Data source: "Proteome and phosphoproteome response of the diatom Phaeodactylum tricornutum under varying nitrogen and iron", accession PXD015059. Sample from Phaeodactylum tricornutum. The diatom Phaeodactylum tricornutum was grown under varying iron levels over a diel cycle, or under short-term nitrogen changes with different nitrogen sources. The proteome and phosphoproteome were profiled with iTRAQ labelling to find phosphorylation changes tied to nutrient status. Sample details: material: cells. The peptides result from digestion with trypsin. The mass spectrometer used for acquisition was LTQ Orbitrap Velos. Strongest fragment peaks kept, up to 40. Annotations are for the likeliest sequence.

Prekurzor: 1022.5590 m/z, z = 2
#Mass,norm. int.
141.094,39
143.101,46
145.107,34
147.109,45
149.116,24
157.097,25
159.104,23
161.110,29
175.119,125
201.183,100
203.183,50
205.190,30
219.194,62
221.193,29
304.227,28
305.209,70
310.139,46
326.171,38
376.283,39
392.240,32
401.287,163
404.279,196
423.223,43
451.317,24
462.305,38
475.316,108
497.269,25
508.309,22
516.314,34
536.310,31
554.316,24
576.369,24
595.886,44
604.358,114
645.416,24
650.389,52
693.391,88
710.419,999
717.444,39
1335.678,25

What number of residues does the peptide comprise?
Its length is 16 residues.

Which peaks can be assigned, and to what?
y1 = 175.119, y3 = 401.287, y4 = 516.314, y6 = 710.419, b1 = 404.279, b2 = 475.316, b3 = 604.358, b4 = 717.444, y6-NH3 = 693.391, a1 = 376.283, a3 = 576.369, int. DPP = 310.139, int. LDP = 326.171, int. LDPP = 423.223, int. PPDLL = 536.310

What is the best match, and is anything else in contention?
* (+304.21)-VAELC(+57.02)SAALDPPDLLR | near certain

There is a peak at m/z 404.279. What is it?
m/z 404.279, ion b1, the first residue (V), charge 1+.

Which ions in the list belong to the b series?
b1, b2, b3 and b4.

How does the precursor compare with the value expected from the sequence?
The theoretical value, m/z 1022.5561, yields a relative error of +2.8 ppm.